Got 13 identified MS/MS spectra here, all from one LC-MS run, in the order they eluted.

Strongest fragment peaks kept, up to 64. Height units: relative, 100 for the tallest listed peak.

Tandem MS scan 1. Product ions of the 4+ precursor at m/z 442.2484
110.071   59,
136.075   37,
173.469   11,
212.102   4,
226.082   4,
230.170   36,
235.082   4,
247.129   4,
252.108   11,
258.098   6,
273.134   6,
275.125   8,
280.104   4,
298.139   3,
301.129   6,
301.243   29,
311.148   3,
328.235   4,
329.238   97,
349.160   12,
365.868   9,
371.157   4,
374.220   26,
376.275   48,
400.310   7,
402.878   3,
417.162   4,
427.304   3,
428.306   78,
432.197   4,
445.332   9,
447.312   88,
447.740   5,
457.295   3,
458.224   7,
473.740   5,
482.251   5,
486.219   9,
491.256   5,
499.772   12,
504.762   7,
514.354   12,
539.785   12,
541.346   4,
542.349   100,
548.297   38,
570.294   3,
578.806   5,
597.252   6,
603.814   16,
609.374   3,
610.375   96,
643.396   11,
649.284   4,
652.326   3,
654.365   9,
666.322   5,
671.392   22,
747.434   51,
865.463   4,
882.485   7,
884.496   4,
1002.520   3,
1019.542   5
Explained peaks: immonium H 110.071 | immonium Y 136.075 | int. PN 212.102 | cleaved tag 230.170 | int. HH-CO 247.129 | int. NH 252.108 | int. HY-CO 273.134 | int. HH 275.125 | int. HY 301.129 | a1 301.243 | b1 329.238 | int. PNH 349.160 | y7+++ 365.868 | y4++ 374.220 | y1 376.275 | a2 400.310 | b2 428.306 | y2 447.312 | int. PNHH 486.219 | y6-NH3++ 491.256 | y6++ 499.772 | a3 514.354 | y7-NH3++ 539.785 | b3 542.349 | y7++ 548.297 | b8-NH3++ 570.294 | b8++ 578.806 | y8-H2O++ 603.814 | y3 610.375 | a4 643.396 | int. PNHHY 649.284 | b4-NH3 654.365 | b4 671.392 | y4 747.434 | b6-NH3 865.463 | b6 882.485 | y5 884.496 | b7-NH3 1002.520 | b7 1019.542
Ranked matches:
  (tmt)-VVNEPNHHYAK(tmt) 99%
Mass error: -1.8 ppm
Bonds covered: 10 of 10
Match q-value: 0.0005

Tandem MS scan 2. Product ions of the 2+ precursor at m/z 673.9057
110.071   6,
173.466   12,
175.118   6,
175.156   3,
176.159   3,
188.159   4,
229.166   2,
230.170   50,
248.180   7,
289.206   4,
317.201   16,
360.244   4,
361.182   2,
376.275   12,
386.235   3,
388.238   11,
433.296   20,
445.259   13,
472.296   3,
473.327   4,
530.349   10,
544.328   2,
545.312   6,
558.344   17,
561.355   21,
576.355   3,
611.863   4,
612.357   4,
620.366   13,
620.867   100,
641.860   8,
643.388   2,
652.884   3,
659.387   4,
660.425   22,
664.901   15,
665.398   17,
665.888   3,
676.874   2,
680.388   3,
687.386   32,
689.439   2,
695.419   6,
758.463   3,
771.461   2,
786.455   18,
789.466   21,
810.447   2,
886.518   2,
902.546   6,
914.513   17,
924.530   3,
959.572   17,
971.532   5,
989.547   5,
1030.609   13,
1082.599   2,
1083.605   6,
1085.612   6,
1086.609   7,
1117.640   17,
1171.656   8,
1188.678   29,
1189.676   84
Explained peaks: cleaved tag 230.170 | a1 289.206 | b1 317.201 | a2 360.244 | y1 376.275 | y5-H2O++ 386.235 | b2 388.238 | y2 433.296 | b3 445.259 | a4 530.349 | y3-NH3 544.328 | b4 558.344 | y3 561.355 | a5 659.387 | y4 660.425 | parent-H2O++ 664.901 | parent-H2O++ M+1 665.398 | b5 687.386 | a6 758.463 | y5-H2O 771.461 | b6 786.455 | y5 789.466 | a7 886.518 | y6 902.546 | b7 914.513 | y7 959.572 | b8 971.532 | y8 1030.609
Ranked matches:
  (tmt)-SAGIEVQGK(tmt) 99%
Mass error: -0.2 ppm
Bonds covered: 8 of 8
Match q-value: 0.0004

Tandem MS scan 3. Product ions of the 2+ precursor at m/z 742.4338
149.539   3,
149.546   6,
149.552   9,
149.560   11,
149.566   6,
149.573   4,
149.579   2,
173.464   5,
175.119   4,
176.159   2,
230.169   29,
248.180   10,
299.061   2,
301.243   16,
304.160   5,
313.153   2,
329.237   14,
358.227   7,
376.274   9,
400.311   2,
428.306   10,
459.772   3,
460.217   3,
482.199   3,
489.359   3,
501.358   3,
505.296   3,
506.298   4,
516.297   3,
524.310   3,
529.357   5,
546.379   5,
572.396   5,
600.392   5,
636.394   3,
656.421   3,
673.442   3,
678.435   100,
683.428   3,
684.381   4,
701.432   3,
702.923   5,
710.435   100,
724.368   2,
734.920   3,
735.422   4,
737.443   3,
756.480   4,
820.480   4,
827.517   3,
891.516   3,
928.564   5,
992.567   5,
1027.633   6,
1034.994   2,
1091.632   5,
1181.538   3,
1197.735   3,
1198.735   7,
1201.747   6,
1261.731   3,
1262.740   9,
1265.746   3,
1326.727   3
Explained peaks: cleaved tag 230.169 | a1 301.243 | b1 329.237 | y1 376.274 | a2 400.311 | b2 428.306 | y2 489.359 | a3 501.358 | b3 529.357 | a4 572.396 | b4 600.392 | y3 636.394 | y4-CH4SO 673.442 | b5-CH4SO 683.428 | parent-CH4SO++ 710.435 | y4 737.443 | y5-CH4SO 820.480 | y6-CH4SO 891.516 | y7-CH4SO 992.567 | y8-CH4SO 1091.632
Ranked matches:
  (tmt)-VVTAM(ox)TM(ox)LK(tmt) 90%
Mass error: -1.7 ppm
Bonds covered: 8 of 8
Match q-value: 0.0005

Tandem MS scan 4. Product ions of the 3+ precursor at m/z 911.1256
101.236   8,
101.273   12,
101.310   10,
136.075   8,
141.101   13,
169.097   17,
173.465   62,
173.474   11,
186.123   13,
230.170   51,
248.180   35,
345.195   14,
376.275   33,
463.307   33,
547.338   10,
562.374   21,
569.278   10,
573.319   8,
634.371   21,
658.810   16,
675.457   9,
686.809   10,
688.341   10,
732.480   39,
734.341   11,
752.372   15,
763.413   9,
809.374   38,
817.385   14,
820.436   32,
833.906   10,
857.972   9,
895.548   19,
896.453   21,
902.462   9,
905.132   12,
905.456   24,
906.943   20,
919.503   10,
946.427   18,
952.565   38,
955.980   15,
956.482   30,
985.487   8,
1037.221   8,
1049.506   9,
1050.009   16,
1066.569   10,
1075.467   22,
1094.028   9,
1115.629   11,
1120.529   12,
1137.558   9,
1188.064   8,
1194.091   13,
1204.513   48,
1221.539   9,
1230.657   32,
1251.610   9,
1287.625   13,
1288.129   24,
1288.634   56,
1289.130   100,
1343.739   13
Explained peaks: cleaved tag 230.170 | b1 345.195 | y1 376.275 | y4 547.338 | b7++ 569.278 | y5 634.371 | y6 763.413 | y7 820.436 | parent-H2O+++ 905.132 | parent-NH3+++ 905.456 | b14++ 906.943 | y8 919.503 | y17++ 955.980 | b15++ 956.482 | b17++ 1049.506 | b17++ M+1 1050.009 | y9 1066.569 | y19++ 1094.028 | b7-NH3 1120.529 | b7 1137.558 | y21++ 1194.091
Ranked matches:
  (tmt)-DLSFEC(cam)RPGTTTAFVGESGGGK(tmt) 99%
Mass error: -5.1 ppm
Bonds covered: 11 of 21
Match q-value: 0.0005

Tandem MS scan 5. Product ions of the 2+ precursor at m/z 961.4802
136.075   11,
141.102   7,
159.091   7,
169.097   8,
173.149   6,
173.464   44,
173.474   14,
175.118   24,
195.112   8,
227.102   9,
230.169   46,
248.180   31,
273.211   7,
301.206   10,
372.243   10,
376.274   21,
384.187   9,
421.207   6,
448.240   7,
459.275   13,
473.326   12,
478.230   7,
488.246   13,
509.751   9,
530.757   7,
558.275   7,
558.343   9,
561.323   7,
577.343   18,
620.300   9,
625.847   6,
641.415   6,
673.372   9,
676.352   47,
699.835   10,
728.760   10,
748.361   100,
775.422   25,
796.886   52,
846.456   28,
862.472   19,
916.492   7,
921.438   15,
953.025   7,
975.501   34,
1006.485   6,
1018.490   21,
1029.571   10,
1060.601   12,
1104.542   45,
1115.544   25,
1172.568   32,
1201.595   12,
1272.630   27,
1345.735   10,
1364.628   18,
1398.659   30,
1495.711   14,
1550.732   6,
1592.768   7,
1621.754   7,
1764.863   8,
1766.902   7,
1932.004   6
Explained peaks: y1 175.118 | cleaved tag 230.169 | a1 273.211 | b1 301.206 | b2 372.243 | y3-NH3 384.187 | b3 459.275 | y4 488.246 | b4 558.343 | b8 916.492 | y8 1006.485 | b9 1029.571 | y12 1364.628 | y14 1550.732 | y15 1621.754
Ranked matches:
  (tmt)-AASVGATELFEESPER 90%
Mass error: -9.0 ppm
Bonds covered: 8 of 15
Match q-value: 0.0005

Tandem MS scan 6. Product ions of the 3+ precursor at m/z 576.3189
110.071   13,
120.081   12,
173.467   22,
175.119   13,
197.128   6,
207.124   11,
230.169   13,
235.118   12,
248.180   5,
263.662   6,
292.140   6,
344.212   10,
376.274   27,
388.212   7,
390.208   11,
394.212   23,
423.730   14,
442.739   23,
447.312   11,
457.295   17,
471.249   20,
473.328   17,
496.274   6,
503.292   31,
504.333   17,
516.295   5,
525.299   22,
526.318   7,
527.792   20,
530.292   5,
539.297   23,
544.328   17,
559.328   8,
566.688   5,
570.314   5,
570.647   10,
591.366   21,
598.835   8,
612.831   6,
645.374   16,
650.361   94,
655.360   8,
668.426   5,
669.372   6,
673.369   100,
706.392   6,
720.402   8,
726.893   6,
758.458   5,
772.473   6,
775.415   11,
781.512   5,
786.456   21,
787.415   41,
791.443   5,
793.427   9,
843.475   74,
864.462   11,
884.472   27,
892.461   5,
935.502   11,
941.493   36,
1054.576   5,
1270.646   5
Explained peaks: immonium H 110.071 | immonium F 120.081 | y1 175.119 | int. PH-CO 207.124 | cleaved tag 230.169 | int. PH 235.118 | int. GPH 292.140 | b1 344.212 | y3 390.208 | y6++ 394.212 | y7++ 442.739 | b2 457.295 | y8++ 471.249 | y4 503.292 | b3-H2O 526.318 | y9++ 527.792 | b8-H2O++ 530.292 | b8++ 539.297 | b3 544.328 | parent-H2O+++ 570.314 | parent-NH3+++ 570.647 | b9++ 612.831 | a4 645.374 | y5 650.361 | b4-H2O 655.360 | b10++ 669.372 | b4 673.369 | a5 758.458 | b5 786.456 | y6 787.415 | b6 843.475 | y7 884.472 | y8 941.493 | y9 1054.576 | y11 1270.646
Ranked matches:
  (tmt)-NLSELGPHFLNTR 99%
Mass error: -0.9 ppm
Bonds covered: 11 of 12
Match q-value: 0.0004

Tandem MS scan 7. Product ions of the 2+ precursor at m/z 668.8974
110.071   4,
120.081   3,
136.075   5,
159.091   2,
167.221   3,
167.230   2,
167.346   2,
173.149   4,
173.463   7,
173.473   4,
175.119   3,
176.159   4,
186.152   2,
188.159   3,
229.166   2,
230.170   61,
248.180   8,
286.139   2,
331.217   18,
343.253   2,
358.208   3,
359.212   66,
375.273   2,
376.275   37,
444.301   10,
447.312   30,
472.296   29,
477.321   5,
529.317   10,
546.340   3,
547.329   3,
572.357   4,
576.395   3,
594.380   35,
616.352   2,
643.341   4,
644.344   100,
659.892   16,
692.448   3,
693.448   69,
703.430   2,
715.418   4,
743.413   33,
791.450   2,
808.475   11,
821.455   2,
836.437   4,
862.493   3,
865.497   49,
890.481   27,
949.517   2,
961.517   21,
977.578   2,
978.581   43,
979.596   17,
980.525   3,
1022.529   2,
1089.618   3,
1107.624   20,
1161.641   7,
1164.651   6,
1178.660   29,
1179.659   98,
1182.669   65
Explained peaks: immonium F 120.081 | cleaved tag 230.170 | int. IGD 286.139 | a1 331.217 | b1 359.212 | y1 376.275 | a2 444.301 | y2 447.312 | b2 472.296 | b3 529.317 | y3 594.380 | a4 616.352 | b4 644.344 | parent-H2O++ 659.892 | y4 693.448 | a5 715.418 | b5 743.413 | y5-NH3 791.450 | y5 808.475 | y6 865.497 | b6 890.481 | b7 961.517 | y7 978.581
Ranked matches:
  (tmt)-EIGDVFAK(tmt) 99%
Mass error: -0.1 ppm
Bonds covered: 7 of 7
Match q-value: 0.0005

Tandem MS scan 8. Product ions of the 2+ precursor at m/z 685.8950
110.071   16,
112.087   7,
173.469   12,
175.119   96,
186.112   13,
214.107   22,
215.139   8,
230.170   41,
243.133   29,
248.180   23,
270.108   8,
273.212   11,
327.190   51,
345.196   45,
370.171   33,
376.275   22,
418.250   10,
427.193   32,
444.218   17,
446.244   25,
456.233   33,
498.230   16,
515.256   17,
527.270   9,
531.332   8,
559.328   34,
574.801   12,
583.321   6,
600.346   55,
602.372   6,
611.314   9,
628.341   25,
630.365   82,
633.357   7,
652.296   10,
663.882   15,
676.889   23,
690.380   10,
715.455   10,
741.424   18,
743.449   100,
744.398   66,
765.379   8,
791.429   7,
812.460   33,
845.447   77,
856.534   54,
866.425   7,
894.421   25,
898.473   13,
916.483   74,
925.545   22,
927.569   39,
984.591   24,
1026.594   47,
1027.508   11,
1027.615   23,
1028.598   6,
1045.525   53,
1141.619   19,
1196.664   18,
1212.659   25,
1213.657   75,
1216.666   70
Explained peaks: immonium R-NH3 112.087 | y1 175.119 | int. TL 215.139 | cleaved tag 230.170 | int. GPD 270.108 | b1 345.196 | y3-NH3 370.171 | a2 418.250 | y4-NH3 427.193 | y4 444.218 | b2 446.244 | y5-NH3 498.230 | y5 515.256 | a3 531.332 | b3 559.328 | a4 602.372 | y6-NH3 611.314 | y6 628.341 | b4 630.365 | parent-H2O++ 676.889 | a5 715.455 | y7 741.424 | b5 743.449 | y8 812.460 | b6 856.534 | y9 925.545 | b7 927.569 | b8 984.591 | y10 1026.594 | b10 1196.664
Ranked matches:
  (tmt)-DTLAILAGPDR 99%
Mass error: -1.0 ppm
Bonds covered: 9 of 10
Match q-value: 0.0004

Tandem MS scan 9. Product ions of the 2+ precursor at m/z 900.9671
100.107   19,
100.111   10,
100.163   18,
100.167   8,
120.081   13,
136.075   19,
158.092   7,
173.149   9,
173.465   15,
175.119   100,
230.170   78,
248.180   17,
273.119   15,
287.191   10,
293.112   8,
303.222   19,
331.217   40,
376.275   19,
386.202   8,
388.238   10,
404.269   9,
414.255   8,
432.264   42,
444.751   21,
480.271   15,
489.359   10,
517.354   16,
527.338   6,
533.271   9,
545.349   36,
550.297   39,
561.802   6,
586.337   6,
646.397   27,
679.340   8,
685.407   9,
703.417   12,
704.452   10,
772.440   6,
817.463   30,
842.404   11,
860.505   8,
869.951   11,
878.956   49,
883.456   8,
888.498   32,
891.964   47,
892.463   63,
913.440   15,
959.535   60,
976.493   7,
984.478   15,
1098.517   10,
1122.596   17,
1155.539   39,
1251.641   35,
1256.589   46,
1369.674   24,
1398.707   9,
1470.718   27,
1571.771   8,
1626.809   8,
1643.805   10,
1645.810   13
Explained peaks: immonium F 120.081 | immonium Y 136.075 | y1-NH3 158.092 | y1 175.119 | cleaved tag 230.170 | y2-NH3 273.119 | int. YE 293.112 | a1 303.222 | b1 331.217 | y3-NH3 386.202 | a2 404.269 | b2-H2O 414.255 | b2 432.264 | a3 517.354 | b3-H2O 527.338 | y4-NH3 533.271 | b3 545.349 | y4 550.297 | b4 646.397 | y5 679.340 | b5-H2O 685.407 | b5 703.417 | b6 817.463 | y6 842.404 | a7 860.505 | b7 888.498 | parent-H2O++ 891.964 | parent-NH3++ 892.463 | y7 913.440 | b8 959.535 | y8 984.478 | y9 1098.517 | b9 1122.596 | y10 1155.539 | b10 1251.641 | y11 1256.589 | y12 1369.674 | b11 1398.707 | y13 1470.718 | b13 1626.809
Ranked matches:
  (tmt)-TTLTGNAAYEFLDR 99%
Mass error: -3.3 ppm
Bonds covered: 12 of 13
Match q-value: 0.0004

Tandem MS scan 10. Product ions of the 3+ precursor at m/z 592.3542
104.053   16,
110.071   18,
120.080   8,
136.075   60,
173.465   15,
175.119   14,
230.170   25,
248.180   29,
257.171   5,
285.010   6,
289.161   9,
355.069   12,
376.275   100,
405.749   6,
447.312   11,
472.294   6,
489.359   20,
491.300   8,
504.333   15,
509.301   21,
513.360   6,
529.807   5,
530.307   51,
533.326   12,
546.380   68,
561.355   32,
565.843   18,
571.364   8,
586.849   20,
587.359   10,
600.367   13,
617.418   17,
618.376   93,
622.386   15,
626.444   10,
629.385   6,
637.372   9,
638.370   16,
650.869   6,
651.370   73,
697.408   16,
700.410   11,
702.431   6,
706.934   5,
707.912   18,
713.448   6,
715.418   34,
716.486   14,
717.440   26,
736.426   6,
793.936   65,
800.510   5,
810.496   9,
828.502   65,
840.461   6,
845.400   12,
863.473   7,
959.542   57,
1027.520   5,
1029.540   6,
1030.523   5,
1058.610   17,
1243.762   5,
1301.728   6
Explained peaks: immonium M 104.053 | cleaved tag 230.170 | y1 376.275 | y2 447.312 | b2 472.294 | y3 504.333 | y4 561.355 | b3 571.364 | y5 618.376 | b5-H2O 697.408 | b5 715.418 | y6 717.440 | a6 800.510 | b6-H2O 810.496 | b6 828.502 | b7 959.542 | b8 1058.610
Ranked matches:
  (tmt)-ELVGSIMVVGGGAK(tmt) 99%
Mass error: -1.2 ppm
Bonds covered: 11 of 13
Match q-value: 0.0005

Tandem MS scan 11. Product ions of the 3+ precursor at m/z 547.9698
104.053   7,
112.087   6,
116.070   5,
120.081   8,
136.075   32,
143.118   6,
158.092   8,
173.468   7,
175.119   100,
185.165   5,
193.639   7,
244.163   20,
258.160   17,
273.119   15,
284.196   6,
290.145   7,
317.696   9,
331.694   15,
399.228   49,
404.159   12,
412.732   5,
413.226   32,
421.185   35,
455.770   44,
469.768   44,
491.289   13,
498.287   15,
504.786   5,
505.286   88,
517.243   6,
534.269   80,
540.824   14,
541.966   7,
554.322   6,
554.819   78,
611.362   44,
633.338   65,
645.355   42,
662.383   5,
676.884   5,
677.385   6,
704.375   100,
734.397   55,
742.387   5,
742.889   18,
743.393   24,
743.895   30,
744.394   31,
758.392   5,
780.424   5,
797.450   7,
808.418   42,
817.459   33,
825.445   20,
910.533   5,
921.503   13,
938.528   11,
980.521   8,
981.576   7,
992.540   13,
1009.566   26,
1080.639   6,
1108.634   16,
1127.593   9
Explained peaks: immonium M 104.053 | immonium R-NH3 112.087 | immonium F 120.081 | immonium Y 136.075 | y1-NH3 158.092 | y1 175.119 | b1++ 193.639 | b2++ 258.160 | y2-NH3 273.119 | int. LAV 284.196 | y2 290.145 | b3++ 331.694 | y3-NH3 404.159 | b4++ 413.226 | y3 421.185 | b5++ 469.768 | b2-NH3 498.287 | b6++ 505.286 | y4-NH3 517.243 | y4 534.269 | parent-H2O+++ 541.966 | b7++ 554.819 | b8++ 611.362 | y5 633.338 | b3-NH3 645.355 | b3 662.383 | b9++ 676.884 | b9++ M+1 677.385 | y6 704.375 | b10++ 734.397 | a4 797.450 | b4-NH3 808.418 | y7 817.459 | b4 825.445 | a5 910.533 | b5-NH3 921.503 | b5 938.528 | y8 980.521 | a6 981.576 | b6-NH3 992.540 | b6 1009.566 | a7 1080.639 | b7 1108.634 | y9 1127.593
Ranked matches:
  (tmt)-REFYLAVLMDR 99%
Mass error: -2.2 ppm
Bonds covered: 10 of 10
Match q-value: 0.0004

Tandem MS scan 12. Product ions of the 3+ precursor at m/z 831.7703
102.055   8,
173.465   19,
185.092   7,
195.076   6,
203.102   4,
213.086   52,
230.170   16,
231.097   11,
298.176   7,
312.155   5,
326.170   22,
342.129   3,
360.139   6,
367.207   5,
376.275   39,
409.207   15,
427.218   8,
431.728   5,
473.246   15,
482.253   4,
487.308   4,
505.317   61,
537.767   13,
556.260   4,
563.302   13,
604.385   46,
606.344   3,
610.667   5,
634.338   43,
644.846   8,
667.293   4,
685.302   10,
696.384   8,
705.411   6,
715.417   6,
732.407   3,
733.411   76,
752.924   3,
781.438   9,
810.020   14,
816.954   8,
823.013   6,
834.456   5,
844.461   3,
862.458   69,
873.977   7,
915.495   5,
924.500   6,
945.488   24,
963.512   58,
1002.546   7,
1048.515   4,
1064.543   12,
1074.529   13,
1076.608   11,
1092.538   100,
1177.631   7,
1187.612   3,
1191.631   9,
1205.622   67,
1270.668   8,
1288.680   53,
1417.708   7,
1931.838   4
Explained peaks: immonium E 102.055 | int. PD-CO 185.092 | int. ET-CO 203.102 | int. PD 213.086 | cleaved tag 230.170 | int. ET 231.097 | int. LPD 326.170 | int. ETE-H2O 342.129 | int. ETE 360.139 | y1 376.275 | int. PDLT 427.218 | y2-H2O 487.308 | y2 505.317 | int. PDLTE 556.260 | b3 563.302 | y3 604.385 | a4 606.344 | b4 634.338 | y9++ 644.846 | int. PDLTEE 685.302 | a5 705.411 | y4-H2O 715.417 | b5 733.411 | a6 834.456 | y5-H2O 844.461 | b6 862.458 | b7-H2O 945.488 | a8 1064.543 | b8-H2O 1074.529 | y7 1076.608 | b8 1092.538 | a9 1177.631 | b9-H2O 1187.612 | y8 1191.631 | b9 1205.622 | y9-H2O 1270.668 | y9 1288.680 | b11 1417.708
Ranked matches:
  (tmt)-FGEAVETELPDLTEEVEK(tmt) 99%
Mass error: -2.0 ppm
Bonds covered: 11 of 17
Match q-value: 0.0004

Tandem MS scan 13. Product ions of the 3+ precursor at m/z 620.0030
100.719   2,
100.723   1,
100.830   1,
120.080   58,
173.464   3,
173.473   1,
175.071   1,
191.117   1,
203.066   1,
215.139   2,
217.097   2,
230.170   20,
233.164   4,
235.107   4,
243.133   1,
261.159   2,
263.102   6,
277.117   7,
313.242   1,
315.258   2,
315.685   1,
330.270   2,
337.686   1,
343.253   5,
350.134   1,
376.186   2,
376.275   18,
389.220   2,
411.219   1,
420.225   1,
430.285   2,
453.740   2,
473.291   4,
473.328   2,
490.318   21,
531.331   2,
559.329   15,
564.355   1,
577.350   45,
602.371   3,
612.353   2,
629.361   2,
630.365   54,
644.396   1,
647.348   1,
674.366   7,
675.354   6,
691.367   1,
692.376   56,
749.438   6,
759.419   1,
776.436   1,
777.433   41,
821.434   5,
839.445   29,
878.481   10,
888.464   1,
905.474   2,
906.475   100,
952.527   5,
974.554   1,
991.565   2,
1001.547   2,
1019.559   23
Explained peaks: immonium F 120.080 | int. DS-CO 175.071 | int. DS 203.066 | int. EL-CO 215.139 | cleaved tag 230.170 | int. LF-CO 233.164 | int. FD-CO 235.107 | int. EL 243.133 | int. LF 261.159 | int. FD 263.102 | int. FE 277.117 | a1 315.258 | y4-H2O++ 337.686 | b1 343.253 | int. FDS 350.134 | int. LFD 376.186 | y1 376.275 | y5-H2O++ 411.219 | y5++ 420.225 | b2 430.285 | y2-NH3 473.291 | y2 490.318 | a3 531.331 | b3 559.329 | y3 577.350 | a4 602.371 | b4-H2O 612.353 | b4 630.365 | y4-H2O 674.366 | y4-NH3 675.354 | y4 692.376 | a5 749.438 | b5-H2O 759.419 | b5 777.433 | y5-H2O 821.434 | y5 839.445 | a6 878.481 | b6-H2O 888.464 | b6 906.475 | y6 952.527 | a7 991.565 | b7-H2O 1001.547 | b7 1019.559
Ranked matches:
  (tmt)-ISEAFELFDSNK(tmt) 99%
Mass error: -2.9 ppm
Bonds covered: 11 of 11
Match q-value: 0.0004

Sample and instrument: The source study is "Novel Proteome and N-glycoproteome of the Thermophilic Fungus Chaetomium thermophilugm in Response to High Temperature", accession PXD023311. The sample was taken from Thermochaetoides thermophila. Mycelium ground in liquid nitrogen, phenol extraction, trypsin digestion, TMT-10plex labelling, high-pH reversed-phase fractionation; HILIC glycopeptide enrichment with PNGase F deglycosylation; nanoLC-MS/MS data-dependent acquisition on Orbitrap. Proteolysis was carried out with trypsin. Spectra from Q Exactive Plus, fragmentation method HCD.